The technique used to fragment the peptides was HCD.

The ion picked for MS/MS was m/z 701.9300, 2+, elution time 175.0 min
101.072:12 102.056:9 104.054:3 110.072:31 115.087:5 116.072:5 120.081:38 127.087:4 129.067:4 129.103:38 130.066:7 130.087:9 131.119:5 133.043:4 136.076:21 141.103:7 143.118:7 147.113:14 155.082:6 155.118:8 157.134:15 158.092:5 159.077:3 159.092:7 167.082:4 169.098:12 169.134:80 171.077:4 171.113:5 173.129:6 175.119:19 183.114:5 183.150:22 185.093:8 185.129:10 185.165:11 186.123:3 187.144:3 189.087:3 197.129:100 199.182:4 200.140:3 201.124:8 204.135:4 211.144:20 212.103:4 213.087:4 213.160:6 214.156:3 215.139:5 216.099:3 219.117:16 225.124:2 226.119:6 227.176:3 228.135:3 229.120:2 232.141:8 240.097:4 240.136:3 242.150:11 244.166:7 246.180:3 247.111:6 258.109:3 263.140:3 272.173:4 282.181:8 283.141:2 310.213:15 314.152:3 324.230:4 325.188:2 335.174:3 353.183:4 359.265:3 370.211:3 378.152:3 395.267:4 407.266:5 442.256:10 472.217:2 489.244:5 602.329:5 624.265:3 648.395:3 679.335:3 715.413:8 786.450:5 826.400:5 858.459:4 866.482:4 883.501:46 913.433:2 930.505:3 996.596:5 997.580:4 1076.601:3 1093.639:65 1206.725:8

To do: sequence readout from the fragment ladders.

For precursor m/z 701.9300 and charge 2+: neutral mass 1401.845 Da.

Reading from the C-terminal end, the y series starts at water plus a proton (19.018):
y1 175.119: +156.101 = R
y2 232.141: +57.022 = G
y4 489.244: +257.103 = a mass that would fit A + W, or C(+57.02) + P, or E + Q
y5 602.329: +113.085 = L/I
y6 715.413: +113.084 = L/I
y7 786.450: +71.037 = A
y8 883.501: +97.051 = P
y9 996.596: +113.095 = L/I
y10 1093.639: +97.043 = P
y11 1206.725: +113.086 = L/I
Spacing between the final y ion and MH+: 196.13 = a mass that would fit P + V

The b ladder begins at 1.007 (a proton) and is read from the N-terminus:
b2 197.129: +196.122 = a mass that would fit P + V
b3 310.213: +113.084 = L/I
b4 407.266: +97.053 = P

Reading, N- to C-terminus: [gap 196.122]LPLPALL[gap 257.103]GR (unresolved stretches are given as masses). Read L as L or I.

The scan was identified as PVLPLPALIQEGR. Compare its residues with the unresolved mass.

196.122 = PV (calculated 196.121)
257.103 = QE (calculated 257.101)
Total: 1401.834 Da calculated, 1401.845 Da from the precursor.

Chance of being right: 90%
Explained peaks: 175.119 -> y1, 232.141 -> y2, 489.244 -> y4, 602.329 -> y5, 715.413 -> y6, 786.450 -> y7, 883.501 -> y8, 442.256 -> y8^2, 996.596 -> y9, 1093.639 -> y10, 1206.725 -> y11, 197.129 -> b2, 310.213 -> b3, 407.266 -> b4, 158.092 -> y1-NH3, 472.217 -> y4-NH3, 866.482 -> y8-NH3, 169.134 -> a2, 141.103 -> PA-CO internal, 157.134 -> AL-CO internal, 169.098 -> PA internal, 183.150 -> LP-CO internal, 185.129 -> AL internal, 185.165 -> VL-CO internal, 199.182 -> LI-CO internal, 211.144 -> LP internal, 213.160 -> VL internal, 214.156 -> IQ-CO internal, 227.176 -> LI internal, 240.097 -> QE-H2O internal, 242.150 -> IQ internal, 258.109 -> QE internal, 282.181 -> LPA internal, 324.230 -> LPL internal, 395.267 -> LPAL internal, 101.072 -> imm Q, 102.056 -> imm E